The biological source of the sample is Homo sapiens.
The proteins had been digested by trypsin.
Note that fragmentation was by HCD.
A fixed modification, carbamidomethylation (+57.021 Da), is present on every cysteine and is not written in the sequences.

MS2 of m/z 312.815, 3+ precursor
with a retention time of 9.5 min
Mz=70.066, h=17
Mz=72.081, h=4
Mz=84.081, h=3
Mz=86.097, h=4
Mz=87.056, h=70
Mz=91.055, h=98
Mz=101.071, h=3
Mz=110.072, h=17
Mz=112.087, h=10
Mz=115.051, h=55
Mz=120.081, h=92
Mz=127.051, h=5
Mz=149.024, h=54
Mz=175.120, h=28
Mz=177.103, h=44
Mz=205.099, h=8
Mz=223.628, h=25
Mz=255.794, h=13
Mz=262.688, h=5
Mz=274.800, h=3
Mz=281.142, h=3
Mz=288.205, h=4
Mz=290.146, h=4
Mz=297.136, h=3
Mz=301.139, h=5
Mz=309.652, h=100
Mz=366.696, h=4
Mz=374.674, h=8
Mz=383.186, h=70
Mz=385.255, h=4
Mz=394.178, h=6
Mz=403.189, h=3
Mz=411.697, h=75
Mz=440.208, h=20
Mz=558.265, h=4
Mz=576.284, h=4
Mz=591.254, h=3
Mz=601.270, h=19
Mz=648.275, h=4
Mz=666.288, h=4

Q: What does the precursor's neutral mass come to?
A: The calculation (m/z − 1.00728) × 3 returns 935.423 Da.

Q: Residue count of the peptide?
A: Peptide length = 9 residues.

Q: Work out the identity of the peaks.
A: y1 at 175.12, y2 at 290.15, y3(2+) at 223.63, y4(2+) at 281.14, y5(2+) at 309.65, y6(2+) at 383.19, y6(3+) at 255.79, y7(2+) at 411.70, y7(3+) at 274.80, y8(2+) at 440.21, b2 at 115.05, y5-NH3 at 601.27, y5-NH3(2+) at 301.14, y6-NH3(2+) at 374.67, y7-NH3(2+) at 403.19, a2 at 87.06, int GF-CO at 177.10, int GF at 205.10, imm. R-NH3 at 112.09, imm. F at 120.08

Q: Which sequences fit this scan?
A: GGGFGDRDR
Match probability: 99%
Runners-up: nothing close